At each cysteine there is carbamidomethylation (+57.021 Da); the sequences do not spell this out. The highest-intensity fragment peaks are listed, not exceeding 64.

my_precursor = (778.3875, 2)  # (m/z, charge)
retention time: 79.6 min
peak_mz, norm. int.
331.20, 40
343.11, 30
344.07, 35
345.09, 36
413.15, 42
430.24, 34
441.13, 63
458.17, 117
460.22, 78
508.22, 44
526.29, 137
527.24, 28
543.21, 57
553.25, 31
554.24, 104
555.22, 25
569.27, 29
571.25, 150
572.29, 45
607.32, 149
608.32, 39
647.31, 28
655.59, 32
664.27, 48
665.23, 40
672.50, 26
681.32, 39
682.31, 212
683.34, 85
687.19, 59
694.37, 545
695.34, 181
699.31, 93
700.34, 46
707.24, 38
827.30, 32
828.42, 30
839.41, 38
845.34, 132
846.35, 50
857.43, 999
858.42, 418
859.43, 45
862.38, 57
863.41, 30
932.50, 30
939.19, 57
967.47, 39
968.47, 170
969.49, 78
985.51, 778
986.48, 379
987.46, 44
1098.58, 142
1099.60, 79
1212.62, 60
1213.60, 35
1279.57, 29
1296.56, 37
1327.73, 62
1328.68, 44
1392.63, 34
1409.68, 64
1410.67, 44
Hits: {"LDDNLQYSFEAIK": "99%"}
Modified residues: none
Molecular formula: C70H106N16O24
Monoisotopic mass: 1554.7566 Da
Explained intensity: 87%
Bonds covered: 11 of 12
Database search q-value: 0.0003
Taxon: Mesomycoplasma hyopneumoniae
Observed mass: 1554.760 Da
Peak assignments: 857.43 y7; 985.51 y8; 694.37 y6; 858.42 y7 iso1; 986.48 y8 iso1; 682.31 b6-NH3; 695.34 y6 iso1; 968.47 y8-NH3; 571.25 b5; 607.32 y5; 1098.58 y9; 845.34 b7-NH3; 458.17 b4; 554.24 b5-NH3; 699.31 b6; 683.34 b6-NH3 iso1; 1099.60 y9 iso1; 460.22 y4; 969.49 y8-NH3 iso1; 1409.68 b12; 441.13 b4-NH3; 1327.73 y11; 1212.62 y10; 543.21 a5; 862.38 b7; 846.35 b7-NH3 iso1; 700.34 b6 iso1; 572.29 b5 iso1; 1410.67 b12 iso1; 1328.68 y11 iso1; 331.20 y3; 967.47 y8-H2O; 681.32 b6-H2O; 608.32 y5 iso1; 839.41 y7-H2O; 1296.56 b11; 1213.60 y10 iso1; 344.07 b3; 1392.63 b12-NH3; 430.24 a4; 553.25 b5-H2O; 863.41 b7 iso1; 1279.57 b11-NH3; 555.22 b5-NH3 iso1

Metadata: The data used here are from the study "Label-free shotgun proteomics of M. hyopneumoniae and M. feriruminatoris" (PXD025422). Organisms in this study: Mesomycoplasma hyopneumoniae 232 and Mycoplasma feriruminatoris. Experimental condition: strain: 232; material: cells; medium: Hayflick medium without glucose with 0.5% sodium pyruvate; time: 48 h growth. The digest was prepared with trypsin. Fragmentation: CID; instrument: LTQ Orbitrap Velos. Fragment tolerance: 0.5 m/z.